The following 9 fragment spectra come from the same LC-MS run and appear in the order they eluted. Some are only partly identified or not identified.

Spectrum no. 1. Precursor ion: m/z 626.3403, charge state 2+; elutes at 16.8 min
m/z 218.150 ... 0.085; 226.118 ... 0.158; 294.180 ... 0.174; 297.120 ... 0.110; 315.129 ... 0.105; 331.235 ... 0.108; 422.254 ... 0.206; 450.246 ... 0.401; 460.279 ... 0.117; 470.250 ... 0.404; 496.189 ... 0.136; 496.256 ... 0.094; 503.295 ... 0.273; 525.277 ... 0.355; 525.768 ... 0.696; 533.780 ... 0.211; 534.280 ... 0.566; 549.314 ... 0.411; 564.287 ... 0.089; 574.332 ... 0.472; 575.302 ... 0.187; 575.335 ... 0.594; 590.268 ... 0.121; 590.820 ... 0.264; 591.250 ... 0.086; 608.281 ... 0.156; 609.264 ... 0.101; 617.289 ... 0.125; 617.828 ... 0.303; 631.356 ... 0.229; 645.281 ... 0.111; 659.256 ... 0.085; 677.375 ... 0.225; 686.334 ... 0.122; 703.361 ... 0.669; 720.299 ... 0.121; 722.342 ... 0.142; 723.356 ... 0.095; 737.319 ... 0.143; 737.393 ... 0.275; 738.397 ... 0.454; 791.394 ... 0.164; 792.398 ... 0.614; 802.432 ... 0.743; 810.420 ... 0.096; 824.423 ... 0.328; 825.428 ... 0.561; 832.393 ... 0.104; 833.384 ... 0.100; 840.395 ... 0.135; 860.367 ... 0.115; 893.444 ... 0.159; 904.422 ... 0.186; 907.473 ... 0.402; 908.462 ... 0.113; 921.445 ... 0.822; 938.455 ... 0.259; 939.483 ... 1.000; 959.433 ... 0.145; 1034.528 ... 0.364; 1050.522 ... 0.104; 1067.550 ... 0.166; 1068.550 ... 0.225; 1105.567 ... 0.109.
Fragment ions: none made
Putative peptide: no peptide assigned

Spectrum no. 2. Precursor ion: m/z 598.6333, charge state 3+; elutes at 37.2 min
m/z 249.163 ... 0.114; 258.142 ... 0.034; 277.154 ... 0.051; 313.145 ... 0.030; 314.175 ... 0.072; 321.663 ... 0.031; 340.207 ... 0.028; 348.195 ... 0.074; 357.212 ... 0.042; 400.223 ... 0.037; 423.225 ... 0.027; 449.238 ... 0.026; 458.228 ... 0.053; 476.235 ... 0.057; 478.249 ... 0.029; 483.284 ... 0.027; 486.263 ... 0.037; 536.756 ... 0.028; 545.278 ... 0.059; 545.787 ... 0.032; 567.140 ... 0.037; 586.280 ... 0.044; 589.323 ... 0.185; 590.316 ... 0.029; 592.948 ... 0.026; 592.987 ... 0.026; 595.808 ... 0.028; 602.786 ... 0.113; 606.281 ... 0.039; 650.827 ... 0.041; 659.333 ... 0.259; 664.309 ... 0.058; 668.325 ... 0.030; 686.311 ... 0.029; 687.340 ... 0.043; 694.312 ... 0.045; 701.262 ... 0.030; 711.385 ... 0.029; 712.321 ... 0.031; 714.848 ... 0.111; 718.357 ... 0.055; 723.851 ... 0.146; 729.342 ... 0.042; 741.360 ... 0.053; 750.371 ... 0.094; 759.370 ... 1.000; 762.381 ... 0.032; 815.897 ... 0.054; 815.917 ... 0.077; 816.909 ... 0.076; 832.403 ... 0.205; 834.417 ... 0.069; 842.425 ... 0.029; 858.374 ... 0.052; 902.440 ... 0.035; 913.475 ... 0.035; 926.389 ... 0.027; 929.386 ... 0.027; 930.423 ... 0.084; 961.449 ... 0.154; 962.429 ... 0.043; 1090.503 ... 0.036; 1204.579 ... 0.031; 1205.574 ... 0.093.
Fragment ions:
249.163 → a2
258.142 → y2-H2O
277.154 → b2
348.195 → b3
357.212 → int. IDK
458.228 → y4-H2O
476.235 → y4
536.756 → y9-NH3^2
545.278 → y9^2
589.323 → y5
590.316 → b5
592.948 → parent-NH3^3
602.786 → y10^2
650.827 → b11-H2O^2
659.333 → y11^2
687.340 → b6-H2O
714.848 → y12-H2O^2
718.357 → y6
723.851 → y12^2
750.371 → y13-H2O^2
759.370 → y13^2
815.917 → y14^2
832.403 → y7
961.449 → y8
1204.579 → y10
1205.574 → b10
Putative peptide: YIAEIDKENEIEAEK [likely, 75%]

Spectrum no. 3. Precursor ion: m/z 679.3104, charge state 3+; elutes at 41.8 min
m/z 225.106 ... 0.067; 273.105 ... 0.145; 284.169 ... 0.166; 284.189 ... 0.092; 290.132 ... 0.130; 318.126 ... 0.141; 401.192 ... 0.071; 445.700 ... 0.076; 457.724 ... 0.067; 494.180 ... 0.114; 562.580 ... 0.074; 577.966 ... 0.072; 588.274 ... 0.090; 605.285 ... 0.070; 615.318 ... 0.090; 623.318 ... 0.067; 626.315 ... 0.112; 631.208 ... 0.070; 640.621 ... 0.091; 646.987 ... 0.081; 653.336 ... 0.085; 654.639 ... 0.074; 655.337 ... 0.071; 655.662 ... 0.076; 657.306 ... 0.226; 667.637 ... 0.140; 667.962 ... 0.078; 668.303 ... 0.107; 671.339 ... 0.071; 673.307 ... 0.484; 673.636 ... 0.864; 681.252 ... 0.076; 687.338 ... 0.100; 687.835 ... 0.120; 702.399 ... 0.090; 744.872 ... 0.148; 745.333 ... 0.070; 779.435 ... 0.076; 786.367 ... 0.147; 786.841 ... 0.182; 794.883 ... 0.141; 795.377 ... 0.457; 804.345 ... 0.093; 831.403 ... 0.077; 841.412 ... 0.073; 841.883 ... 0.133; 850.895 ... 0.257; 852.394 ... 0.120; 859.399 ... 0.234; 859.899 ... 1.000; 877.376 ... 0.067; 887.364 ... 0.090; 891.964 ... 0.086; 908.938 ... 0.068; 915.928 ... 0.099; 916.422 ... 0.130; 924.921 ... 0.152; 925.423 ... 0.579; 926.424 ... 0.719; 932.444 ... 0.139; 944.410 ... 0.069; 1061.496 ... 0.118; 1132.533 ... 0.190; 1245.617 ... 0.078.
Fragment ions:
284.169 → y2
290.132 → a2
318.126 → b2
457.724 → y7-H2O^2
623.318 → y10^2
673.307 → parent-H2O^3
673.636 → parent-NH3^3
687.338 → y11^2
687.835 → y11^2 iso1
786.367 → y13-H2O^2
795.377 → y13^2
804.345 → y6
850.895 → y14-H2O^2
859.899 → y14^2
887.364 → b7-NH3
916.422 → y15-H2O^2
925.423 → y15^2
932.444 → y7
1061.496 → y8
1132.533 → y9
1245.617 → y10
Putative peptide: WMETN(+0.98)QLAEKDEFEHK [likely, 70%]; WMETNQ(+0.98)LAEKDEFEHK [unlikely, 30%]
Localization is not certain.

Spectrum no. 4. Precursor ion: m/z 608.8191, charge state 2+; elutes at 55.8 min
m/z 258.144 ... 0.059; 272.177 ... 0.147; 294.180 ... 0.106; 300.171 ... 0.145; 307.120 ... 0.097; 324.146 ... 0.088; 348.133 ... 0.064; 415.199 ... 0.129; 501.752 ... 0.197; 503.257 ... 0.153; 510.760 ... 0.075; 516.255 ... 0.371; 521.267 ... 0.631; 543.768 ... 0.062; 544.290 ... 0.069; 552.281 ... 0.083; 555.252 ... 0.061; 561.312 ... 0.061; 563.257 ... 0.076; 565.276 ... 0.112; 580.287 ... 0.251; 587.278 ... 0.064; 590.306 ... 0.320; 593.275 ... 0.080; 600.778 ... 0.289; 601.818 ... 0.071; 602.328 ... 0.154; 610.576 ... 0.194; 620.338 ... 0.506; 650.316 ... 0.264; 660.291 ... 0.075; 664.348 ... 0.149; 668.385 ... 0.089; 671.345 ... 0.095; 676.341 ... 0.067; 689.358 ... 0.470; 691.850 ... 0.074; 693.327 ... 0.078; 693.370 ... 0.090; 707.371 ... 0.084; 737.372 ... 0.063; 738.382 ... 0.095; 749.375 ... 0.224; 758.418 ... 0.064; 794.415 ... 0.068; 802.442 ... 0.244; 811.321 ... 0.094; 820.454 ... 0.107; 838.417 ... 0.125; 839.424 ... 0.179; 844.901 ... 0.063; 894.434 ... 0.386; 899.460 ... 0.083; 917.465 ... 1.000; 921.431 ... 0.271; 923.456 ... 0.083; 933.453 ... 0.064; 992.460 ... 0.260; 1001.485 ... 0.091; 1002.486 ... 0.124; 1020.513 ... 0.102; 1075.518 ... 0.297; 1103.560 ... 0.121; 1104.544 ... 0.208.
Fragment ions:
258.144 → int. VGT
272.177 → a2
300.171 → b2
415.199 → b3
503.257 → y5-H2O
521.267 → y5
543.768 → y10-NH3^2
552.281 → y10^2
602.328 → y6-H2O
620.338 → y6
671.345 → y7-H2O
689.358 → y7
802.442 → y8
899.460 → y9-H2O
917.465 → y9
923.456 → b9-H2O
1103.560 → y10
Putative peptide: LWDLS(-18.01)VGTSTR [probable, 85%]
Precursor error: -0.9 ppm; Order not shown by the fragments: G7-R11

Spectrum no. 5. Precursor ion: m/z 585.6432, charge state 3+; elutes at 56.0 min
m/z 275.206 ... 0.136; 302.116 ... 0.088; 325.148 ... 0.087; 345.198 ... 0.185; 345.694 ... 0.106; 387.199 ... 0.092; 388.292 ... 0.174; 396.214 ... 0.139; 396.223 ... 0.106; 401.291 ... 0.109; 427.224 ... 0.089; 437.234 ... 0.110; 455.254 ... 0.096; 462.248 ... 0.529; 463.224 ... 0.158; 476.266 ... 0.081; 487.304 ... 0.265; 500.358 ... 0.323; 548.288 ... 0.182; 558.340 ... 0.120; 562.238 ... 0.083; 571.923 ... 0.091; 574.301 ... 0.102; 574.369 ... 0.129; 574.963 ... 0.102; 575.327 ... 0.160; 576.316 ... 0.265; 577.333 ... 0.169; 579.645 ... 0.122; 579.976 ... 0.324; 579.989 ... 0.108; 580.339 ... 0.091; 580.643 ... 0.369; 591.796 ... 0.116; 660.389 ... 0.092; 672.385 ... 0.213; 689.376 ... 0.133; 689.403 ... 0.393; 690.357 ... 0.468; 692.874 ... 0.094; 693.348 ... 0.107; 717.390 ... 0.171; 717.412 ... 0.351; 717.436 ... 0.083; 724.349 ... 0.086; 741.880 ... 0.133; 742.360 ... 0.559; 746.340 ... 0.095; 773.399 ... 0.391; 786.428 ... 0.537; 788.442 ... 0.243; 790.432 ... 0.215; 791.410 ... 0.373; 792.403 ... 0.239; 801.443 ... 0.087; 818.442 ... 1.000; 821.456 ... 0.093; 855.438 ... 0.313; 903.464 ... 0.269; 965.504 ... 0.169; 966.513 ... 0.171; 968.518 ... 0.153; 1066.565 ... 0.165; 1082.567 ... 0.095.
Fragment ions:
275.206 → y2
302.116 → int. DW
345.198 → y5^2
387.199 → b7-NH3^2
388.292 → y3
462.248 → b4-H2O
463.224 → b4-NH3
574.369 → y4
575.327 → b5-H2O
576.316 → b5-NH3
579.645 → parent-H2O^3
579.976 → parent-NH3^3
672.385 → y5-NH3
689.376 → b6-H2O
689.403 → y5
690.357 → b6-NH3
773.399 → b7-NH3
790.432 → b7
818.442 → y6
965.504 → y7
966.513 → y7 iso1
Putative peptide: QLTHLNT(-18.01)FEDWLKK [likely, 80%]

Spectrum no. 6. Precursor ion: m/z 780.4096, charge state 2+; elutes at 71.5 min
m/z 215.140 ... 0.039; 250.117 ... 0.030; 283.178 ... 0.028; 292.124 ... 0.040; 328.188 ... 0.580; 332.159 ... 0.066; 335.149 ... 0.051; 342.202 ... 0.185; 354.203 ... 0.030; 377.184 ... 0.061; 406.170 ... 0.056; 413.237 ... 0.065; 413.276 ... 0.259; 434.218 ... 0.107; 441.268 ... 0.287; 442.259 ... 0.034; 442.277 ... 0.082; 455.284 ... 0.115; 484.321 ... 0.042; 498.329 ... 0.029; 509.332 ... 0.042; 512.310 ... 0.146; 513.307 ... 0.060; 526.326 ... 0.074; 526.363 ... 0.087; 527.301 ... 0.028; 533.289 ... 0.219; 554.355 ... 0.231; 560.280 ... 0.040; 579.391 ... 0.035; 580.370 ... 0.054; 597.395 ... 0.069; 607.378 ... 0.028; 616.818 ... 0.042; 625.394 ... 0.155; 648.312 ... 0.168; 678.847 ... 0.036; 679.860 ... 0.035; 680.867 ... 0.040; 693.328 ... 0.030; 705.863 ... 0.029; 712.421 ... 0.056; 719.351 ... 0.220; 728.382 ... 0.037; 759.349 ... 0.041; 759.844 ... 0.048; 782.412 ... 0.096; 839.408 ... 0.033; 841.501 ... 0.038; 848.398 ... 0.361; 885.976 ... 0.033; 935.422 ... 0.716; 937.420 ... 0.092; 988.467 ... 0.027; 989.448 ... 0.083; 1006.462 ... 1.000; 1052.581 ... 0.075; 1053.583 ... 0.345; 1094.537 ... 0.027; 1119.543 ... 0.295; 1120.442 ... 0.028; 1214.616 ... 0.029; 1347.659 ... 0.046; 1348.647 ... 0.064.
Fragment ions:
328.188 → b3
335.149 → y2
342.202 → int. DLL
413.237 → int. DLLA
413.276 → a4
434.218 → y3
441.268 → b4
526.363 → a5
533.289 → y4
554.355 → b5
560.280 → y10^2
597.395 → a6
607.378 → b6-H2O
616.818 → y11^2
625.394 → b6
648.312 → y5
712.421 → b7
719.351 → y6
848.398 → y7
935.422 → y8
988.467 → y9-H2O
989.448 → y9-NH3
1006.462 → y9
1119.543 → y10
1214.616 → y11-H2O
1347.659 → y12
Putative peptide: LVDLLASEADVVC(+57.02)R [likely, 75%]

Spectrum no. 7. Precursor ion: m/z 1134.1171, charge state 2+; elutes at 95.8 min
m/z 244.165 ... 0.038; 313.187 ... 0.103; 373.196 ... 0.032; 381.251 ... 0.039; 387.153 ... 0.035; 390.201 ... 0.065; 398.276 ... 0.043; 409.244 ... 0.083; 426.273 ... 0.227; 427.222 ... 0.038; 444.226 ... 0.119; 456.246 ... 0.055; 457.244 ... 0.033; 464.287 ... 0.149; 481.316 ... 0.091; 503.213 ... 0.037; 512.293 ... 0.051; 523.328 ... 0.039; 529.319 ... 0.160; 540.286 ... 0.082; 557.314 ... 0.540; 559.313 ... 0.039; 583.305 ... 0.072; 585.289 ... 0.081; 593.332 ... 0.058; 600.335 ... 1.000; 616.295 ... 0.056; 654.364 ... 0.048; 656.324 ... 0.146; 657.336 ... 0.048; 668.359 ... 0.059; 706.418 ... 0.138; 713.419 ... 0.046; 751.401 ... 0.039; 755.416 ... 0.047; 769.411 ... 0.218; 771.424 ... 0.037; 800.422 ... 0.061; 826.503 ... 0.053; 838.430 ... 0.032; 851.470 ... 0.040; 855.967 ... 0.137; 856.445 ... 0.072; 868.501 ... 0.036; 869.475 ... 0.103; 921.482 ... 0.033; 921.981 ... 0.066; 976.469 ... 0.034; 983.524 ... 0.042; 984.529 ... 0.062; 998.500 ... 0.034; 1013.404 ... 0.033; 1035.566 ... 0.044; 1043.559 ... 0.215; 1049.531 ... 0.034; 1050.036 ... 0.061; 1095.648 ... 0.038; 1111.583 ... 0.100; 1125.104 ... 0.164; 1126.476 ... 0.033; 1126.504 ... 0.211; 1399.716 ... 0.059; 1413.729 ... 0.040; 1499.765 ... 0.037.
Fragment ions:
313.187 → b3
390.201 → y3
398.276 → a4
409.244 → b4-NH3
426.273 → b4
427.222 → int. PTLD
444.226 → int. GC(+71.04)LV
529.319 → a5
540.286 → b5-NH3
557.314 → b5
583.305 → y5-NH3
600.335 → y5
654.364 → b6
755.416 → b7
851.470 → b8-NH3
855.967 → y16^2
868.501 → b8
921.482 → y17^2
921.981 → y17^2 iso1
983.524 → b9
1043.559 → y9
1111.583 → b11
1125.104 → parent-H2O^2
1399.716 → y13
Putative peptide: QALLMPTLDGAIGC(+71.04)LVPLNEK [likely, 70%]

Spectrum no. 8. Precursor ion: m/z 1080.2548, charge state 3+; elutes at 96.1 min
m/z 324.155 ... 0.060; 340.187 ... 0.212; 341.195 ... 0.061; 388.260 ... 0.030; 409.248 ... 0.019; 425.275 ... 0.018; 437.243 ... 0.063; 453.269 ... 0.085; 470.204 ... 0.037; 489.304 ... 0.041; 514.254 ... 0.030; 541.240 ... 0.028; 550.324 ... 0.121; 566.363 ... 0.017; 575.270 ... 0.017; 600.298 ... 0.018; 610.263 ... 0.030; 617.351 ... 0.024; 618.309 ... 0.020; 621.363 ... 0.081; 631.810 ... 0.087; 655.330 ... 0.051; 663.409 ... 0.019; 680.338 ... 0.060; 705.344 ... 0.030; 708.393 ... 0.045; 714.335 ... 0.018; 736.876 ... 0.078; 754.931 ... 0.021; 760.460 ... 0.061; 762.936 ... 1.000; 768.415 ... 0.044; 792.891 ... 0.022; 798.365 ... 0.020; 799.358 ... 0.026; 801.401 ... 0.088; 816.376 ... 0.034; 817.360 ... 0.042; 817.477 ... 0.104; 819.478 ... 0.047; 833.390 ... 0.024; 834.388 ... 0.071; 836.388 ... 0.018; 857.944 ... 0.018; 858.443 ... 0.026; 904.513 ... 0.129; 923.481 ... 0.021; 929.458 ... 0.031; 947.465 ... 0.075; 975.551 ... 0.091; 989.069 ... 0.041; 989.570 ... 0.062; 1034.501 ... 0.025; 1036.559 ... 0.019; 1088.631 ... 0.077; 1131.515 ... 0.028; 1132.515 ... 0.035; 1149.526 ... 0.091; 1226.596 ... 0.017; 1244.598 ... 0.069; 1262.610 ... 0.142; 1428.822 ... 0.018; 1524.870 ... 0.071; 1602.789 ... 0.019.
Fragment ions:
324.155 → int. PPE
340.187 → int. PEL
388.260 → y3
409.248 → y8^2
437.243 → int. IPPE
453.269 → int. PELL
489.304 → y4
550.324 → int. PPELL
621.363 → int. PPELLA
760.460 → y7
762.936 → y15^2
817.477 → y8
819.478 → y16^2
904.513 → y9
975.551 → y10
1088.631 → y11
1524.870 → y15
Putative peptide: QTTLTTSDLSN(+0.98)LPLDIPPELLASGGTITIQK [likely, 70%]; Q(+0.98)TTLTTSDLSNLPLDIPPELLASGGTITIQK [unlikely, 15%]; QTTLTTSDLSNLPLDIPPELLASGGTITIQK selected as M+1 [unlikely, 5%]
The extra dalton could be deamidation or an isotope peak.

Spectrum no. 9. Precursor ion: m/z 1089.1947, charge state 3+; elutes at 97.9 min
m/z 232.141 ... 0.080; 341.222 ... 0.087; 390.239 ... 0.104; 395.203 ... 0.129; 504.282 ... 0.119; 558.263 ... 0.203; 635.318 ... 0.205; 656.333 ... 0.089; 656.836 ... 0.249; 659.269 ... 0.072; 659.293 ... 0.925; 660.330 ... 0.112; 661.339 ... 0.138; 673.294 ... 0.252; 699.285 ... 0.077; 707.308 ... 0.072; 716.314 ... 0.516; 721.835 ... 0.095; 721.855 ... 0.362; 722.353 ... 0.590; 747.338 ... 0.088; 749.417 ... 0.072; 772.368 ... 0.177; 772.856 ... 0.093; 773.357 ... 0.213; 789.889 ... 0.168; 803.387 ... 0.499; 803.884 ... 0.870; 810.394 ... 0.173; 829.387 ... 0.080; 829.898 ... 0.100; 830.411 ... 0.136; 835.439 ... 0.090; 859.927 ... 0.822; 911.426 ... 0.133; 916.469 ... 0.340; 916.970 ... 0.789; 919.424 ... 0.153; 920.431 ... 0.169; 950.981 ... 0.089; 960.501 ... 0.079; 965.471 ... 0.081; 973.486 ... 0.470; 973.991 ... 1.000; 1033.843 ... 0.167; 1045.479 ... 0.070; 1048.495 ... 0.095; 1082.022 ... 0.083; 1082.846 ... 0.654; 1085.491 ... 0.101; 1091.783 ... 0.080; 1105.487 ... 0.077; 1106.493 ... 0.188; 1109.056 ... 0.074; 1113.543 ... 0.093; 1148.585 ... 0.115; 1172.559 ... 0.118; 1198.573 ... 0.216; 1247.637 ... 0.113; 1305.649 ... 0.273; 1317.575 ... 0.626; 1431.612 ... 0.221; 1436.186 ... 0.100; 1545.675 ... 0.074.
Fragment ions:
232.141 → y2
390.239 → int. YLI
395.203 → y3
504.282 → int. YLIN
558.263 → y4
659.293 → y11^2
673.294 → y5
707.308 → y12-H2O^2
716.314 → y12^2
772.368 → y6
772.856 → y13^2
773.357 → y13^2 iso1
829.387 → y14^2
919.424 → y7
920.431 → y7 iso1
965.471 → b17-H2O^2
1082.022 → y18-NH3^2
1082.846 → parent-H2O^3
1085.491 → b10
1105.487 → y9
1106.493 → y9 iso1
1198.573 → b11
1317.575 → y11
1431.612 → y12
Putative peptide: VGDDYIVDHAIVM(+15.99)YLINPN(+0.98)GEFVDYYGR selected as M+1 [probable, 90%]
Order not shown by the fragments: V1-A10, V12-Y14, P18-N19, G20-E21, G27-R28

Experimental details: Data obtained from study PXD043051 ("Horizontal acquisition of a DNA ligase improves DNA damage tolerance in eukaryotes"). The sample was sourced from Adineta vaga. Experimental condition: material: whole animal soluble protein extract. Cleavage enzyme: trypsin. Data were collected on timsTOF Pro.